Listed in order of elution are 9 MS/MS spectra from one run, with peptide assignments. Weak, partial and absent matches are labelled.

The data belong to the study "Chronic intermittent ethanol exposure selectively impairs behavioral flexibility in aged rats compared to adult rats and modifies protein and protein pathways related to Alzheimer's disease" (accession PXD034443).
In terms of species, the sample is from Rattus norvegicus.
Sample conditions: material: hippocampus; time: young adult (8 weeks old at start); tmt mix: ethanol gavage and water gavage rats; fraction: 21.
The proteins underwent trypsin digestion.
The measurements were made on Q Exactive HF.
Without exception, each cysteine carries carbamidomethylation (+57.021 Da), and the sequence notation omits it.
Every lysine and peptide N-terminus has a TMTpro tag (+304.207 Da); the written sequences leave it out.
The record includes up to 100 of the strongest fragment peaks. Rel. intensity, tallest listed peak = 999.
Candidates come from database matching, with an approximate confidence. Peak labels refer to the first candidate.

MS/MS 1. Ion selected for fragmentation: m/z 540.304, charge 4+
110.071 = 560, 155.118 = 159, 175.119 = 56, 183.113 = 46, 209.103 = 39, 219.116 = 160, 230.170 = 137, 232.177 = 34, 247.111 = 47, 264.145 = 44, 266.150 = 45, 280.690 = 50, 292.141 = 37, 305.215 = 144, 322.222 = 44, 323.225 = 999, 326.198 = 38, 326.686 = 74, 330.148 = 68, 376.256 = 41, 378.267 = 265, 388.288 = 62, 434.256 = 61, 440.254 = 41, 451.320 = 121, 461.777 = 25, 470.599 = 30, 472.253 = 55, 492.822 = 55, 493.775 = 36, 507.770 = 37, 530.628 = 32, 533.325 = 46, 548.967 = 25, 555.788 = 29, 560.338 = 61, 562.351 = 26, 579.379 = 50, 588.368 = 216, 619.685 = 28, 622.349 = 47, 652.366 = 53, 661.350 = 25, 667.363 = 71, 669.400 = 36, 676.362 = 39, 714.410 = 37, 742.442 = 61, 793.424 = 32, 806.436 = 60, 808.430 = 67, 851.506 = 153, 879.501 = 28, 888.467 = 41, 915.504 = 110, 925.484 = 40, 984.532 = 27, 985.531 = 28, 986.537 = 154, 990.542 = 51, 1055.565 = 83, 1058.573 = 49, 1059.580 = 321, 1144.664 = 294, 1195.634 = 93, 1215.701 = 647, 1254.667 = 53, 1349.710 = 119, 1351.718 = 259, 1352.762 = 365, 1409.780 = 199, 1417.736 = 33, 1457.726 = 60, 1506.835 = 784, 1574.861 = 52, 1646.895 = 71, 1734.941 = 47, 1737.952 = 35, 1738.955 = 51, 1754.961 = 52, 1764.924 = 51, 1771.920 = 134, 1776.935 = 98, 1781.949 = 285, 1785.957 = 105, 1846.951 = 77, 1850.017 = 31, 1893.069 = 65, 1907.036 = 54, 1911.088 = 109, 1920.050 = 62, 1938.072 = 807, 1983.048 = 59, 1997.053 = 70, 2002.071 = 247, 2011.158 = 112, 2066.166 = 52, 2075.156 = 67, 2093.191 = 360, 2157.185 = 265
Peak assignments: no ion series assigned
Assignment: unassigned

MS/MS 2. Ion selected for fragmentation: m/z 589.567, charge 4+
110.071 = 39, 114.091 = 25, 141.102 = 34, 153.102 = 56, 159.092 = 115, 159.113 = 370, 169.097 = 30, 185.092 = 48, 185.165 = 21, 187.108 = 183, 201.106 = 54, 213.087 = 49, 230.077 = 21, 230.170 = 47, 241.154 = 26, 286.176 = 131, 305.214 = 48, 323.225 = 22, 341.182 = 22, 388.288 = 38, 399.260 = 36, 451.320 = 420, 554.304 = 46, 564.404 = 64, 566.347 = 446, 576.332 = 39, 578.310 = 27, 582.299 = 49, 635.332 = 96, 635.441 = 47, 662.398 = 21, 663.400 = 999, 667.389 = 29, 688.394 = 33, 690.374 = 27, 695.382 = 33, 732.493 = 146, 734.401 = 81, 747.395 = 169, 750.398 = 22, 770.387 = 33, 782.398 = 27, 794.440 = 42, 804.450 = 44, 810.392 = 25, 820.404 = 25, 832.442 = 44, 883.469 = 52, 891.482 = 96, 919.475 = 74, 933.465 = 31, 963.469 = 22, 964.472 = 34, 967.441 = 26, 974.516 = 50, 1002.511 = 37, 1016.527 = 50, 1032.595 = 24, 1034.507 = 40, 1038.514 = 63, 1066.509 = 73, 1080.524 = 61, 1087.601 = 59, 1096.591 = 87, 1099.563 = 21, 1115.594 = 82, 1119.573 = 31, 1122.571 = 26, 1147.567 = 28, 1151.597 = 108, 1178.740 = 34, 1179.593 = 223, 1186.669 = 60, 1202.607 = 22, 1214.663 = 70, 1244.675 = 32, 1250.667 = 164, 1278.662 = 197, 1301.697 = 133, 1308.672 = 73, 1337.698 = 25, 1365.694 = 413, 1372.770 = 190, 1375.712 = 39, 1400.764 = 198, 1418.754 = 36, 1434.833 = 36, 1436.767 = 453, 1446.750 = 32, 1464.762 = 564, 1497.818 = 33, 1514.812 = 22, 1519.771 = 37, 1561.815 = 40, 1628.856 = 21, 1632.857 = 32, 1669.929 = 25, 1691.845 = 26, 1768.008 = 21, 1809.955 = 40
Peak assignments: no ion series assigned
Assignment: no confident match

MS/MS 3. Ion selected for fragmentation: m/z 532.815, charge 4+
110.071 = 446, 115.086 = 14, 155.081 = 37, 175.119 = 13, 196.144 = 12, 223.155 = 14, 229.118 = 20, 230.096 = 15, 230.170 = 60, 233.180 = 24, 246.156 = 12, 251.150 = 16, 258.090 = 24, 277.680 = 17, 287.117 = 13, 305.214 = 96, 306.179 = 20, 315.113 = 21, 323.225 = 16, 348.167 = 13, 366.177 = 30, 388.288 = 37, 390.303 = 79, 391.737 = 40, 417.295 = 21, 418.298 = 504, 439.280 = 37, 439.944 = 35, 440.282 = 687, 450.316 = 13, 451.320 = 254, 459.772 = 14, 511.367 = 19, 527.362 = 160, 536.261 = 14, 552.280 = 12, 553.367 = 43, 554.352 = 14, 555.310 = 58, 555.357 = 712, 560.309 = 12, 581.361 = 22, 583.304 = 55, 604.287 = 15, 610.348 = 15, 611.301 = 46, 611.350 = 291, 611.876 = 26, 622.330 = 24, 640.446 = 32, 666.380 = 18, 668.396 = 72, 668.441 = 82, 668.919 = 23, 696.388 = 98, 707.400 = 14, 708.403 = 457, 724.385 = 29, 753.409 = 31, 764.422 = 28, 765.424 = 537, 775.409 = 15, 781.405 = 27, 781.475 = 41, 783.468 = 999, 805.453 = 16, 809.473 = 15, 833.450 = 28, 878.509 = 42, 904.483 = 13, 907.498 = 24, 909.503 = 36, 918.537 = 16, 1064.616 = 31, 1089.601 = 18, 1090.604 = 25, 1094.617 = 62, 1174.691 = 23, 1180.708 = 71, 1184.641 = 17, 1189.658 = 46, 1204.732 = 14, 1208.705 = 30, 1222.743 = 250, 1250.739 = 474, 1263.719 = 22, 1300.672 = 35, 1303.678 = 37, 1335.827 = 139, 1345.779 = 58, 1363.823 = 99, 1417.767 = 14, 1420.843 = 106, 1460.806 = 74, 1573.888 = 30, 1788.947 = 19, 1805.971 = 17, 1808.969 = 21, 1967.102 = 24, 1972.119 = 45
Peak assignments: no ion series assigned
Assignment: no reliable match

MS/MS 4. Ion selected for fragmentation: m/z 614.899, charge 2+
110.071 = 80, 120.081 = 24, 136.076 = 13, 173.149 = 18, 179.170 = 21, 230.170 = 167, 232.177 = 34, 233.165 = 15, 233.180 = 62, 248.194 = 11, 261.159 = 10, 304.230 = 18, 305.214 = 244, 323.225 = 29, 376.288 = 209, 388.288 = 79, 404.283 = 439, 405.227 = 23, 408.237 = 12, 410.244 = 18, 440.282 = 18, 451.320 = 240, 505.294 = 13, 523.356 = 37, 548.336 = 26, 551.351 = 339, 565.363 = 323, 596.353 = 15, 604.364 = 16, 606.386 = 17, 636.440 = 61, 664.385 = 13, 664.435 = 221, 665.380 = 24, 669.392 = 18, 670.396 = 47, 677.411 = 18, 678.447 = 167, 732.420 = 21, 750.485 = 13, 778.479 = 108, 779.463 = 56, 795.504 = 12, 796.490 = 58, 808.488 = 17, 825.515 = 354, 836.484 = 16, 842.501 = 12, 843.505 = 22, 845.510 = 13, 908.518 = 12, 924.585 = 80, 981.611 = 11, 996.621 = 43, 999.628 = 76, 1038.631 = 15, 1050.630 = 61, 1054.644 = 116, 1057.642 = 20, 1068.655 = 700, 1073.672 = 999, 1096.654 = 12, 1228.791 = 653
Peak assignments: no ion series assigned
Assignment: no confident match

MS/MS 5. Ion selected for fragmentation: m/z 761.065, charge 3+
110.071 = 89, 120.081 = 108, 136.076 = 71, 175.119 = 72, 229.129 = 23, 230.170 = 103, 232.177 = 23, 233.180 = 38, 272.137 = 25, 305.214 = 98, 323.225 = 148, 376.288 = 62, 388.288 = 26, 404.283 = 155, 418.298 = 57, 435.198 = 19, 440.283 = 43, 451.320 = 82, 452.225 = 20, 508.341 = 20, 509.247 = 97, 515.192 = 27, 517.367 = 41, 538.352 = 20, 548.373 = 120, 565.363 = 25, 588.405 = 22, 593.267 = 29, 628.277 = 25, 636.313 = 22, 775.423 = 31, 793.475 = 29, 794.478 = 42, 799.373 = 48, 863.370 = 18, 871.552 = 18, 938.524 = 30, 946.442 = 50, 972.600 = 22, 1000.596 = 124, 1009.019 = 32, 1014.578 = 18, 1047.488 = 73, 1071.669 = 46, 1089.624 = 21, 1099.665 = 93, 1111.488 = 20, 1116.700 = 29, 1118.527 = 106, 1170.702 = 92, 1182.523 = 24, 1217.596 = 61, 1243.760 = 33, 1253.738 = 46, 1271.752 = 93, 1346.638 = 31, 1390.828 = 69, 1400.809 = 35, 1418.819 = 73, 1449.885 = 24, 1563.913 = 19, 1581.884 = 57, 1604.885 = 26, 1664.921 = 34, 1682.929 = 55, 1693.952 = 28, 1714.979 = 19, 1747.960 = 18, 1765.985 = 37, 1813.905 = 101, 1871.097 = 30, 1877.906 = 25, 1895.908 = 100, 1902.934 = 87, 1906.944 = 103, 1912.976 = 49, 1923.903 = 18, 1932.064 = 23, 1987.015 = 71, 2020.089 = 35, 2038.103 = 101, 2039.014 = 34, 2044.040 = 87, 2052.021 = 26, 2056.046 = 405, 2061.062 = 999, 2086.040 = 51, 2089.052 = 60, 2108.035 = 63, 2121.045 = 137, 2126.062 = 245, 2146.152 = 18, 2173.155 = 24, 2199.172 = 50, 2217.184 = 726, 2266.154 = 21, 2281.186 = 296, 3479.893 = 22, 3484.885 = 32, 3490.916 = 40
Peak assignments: no ion series assigned
Assignment: unknown

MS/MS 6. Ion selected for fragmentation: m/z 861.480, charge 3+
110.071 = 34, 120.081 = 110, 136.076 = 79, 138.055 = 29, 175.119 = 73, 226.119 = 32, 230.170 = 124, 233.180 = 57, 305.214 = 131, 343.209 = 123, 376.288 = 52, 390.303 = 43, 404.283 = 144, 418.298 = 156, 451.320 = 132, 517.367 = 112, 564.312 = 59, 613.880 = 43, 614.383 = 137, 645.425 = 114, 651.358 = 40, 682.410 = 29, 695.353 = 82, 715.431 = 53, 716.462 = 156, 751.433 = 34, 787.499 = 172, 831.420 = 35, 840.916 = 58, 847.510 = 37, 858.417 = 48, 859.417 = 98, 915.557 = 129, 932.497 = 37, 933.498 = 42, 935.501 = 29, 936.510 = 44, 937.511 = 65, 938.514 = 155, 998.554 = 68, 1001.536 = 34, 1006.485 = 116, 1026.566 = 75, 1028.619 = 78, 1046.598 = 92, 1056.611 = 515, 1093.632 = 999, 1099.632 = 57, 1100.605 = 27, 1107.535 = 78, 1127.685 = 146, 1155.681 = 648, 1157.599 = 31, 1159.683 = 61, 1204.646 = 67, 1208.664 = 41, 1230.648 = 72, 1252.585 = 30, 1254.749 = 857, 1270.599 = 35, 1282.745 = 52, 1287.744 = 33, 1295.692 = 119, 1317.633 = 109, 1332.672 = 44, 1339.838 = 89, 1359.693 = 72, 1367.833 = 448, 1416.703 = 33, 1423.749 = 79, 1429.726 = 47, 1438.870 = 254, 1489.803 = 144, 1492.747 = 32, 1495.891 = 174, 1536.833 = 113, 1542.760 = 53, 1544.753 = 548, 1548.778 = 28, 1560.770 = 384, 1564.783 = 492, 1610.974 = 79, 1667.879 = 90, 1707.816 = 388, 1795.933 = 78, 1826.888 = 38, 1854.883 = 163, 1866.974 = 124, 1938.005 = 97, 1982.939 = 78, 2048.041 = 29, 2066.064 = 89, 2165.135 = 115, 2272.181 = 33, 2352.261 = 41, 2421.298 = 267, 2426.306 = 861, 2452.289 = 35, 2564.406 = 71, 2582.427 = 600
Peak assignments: no ion series assigned
Assignment: no peptide assigned

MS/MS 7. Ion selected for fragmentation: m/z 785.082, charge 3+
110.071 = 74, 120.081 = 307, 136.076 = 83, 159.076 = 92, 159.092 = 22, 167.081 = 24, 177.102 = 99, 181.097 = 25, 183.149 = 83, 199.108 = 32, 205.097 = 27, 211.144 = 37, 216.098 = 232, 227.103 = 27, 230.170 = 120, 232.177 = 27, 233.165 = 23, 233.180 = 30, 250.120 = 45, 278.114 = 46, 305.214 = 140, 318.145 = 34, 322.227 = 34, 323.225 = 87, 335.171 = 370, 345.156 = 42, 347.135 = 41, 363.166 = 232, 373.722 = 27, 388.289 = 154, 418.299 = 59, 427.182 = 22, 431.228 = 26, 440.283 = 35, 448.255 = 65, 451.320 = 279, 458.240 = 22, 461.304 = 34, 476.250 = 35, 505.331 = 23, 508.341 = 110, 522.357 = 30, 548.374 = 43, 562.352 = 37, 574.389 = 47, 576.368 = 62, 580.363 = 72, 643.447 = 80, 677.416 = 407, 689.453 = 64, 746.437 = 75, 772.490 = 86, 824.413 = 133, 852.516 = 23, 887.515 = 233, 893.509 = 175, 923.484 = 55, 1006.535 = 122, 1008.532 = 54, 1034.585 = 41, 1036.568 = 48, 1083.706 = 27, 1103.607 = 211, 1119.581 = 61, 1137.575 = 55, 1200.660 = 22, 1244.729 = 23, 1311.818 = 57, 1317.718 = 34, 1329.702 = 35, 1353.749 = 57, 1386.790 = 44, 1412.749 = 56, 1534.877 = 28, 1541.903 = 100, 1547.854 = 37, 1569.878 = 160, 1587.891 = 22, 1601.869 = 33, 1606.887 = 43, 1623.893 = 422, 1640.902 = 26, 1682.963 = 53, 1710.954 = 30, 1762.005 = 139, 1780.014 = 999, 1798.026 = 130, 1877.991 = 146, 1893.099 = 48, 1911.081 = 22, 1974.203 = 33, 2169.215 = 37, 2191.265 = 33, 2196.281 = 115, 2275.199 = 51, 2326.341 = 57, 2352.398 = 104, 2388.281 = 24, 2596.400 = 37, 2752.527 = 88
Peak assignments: no ion series assigned
Assignment: not identified

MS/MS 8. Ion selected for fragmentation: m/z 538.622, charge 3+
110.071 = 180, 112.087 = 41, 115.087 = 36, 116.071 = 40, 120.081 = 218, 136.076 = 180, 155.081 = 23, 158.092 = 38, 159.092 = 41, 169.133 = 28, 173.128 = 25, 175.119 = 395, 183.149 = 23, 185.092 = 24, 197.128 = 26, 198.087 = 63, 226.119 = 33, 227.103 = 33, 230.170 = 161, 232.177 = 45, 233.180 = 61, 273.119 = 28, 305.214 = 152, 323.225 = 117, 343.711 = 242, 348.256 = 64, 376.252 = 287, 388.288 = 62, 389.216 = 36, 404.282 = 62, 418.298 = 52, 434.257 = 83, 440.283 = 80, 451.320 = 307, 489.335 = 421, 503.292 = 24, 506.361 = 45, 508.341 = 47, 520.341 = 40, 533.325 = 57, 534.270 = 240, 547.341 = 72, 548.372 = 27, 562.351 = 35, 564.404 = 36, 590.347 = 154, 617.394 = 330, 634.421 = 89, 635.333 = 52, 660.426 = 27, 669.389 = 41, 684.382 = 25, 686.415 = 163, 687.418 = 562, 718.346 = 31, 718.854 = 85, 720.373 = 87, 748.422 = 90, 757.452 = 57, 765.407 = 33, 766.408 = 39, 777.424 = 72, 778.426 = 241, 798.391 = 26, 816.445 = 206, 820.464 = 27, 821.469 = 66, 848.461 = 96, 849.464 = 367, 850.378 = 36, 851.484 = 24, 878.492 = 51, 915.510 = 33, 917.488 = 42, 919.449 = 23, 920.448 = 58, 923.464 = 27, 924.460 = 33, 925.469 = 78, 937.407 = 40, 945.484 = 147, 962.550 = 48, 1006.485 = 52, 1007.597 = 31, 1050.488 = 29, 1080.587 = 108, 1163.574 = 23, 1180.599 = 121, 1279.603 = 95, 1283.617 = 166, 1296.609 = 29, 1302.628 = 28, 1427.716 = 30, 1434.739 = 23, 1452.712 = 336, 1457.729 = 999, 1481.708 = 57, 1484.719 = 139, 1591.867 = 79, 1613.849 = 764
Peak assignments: no ion series assigned
Assignment: no reliable match

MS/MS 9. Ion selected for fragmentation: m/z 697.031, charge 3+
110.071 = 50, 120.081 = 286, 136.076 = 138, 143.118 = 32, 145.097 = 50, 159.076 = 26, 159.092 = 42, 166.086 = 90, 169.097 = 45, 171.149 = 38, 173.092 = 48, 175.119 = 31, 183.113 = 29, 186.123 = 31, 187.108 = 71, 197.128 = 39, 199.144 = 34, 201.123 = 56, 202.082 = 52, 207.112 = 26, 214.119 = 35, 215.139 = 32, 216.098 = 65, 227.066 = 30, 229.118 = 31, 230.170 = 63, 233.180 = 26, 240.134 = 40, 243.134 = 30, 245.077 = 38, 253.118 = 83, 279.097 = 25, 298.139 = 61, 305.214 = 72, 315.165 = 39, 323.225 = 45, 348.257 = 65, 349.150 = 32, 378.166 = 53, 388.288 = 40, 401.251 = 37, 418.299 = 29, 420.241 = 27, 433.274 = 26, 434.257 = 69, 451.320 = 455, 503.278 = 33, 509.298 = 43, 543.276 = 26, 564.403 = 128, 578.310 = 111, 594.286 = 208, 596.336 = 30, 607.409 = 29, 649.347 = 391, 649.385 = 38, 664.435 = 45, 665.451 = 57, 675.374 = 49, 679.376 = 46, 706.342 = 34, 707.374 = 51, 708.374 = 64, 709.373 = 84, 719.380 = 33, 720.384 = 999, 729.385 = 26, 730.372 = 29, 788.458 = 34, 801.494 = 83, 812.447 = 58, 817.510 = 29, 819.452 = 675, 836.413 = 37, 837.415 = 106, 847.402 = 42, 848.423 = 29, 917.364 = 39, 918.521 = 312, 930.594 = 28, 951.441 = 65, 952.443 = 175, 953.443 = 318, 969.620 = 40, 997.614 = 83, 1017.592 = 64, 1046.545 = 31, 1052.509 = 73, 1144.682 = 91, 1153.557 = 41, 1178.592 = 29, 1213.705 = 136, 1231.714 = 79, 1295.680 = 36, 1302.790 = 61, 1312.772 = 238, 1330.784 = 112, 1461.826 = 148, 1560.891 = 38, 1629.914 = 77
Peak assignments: no ion series assigned
Assignment: not identified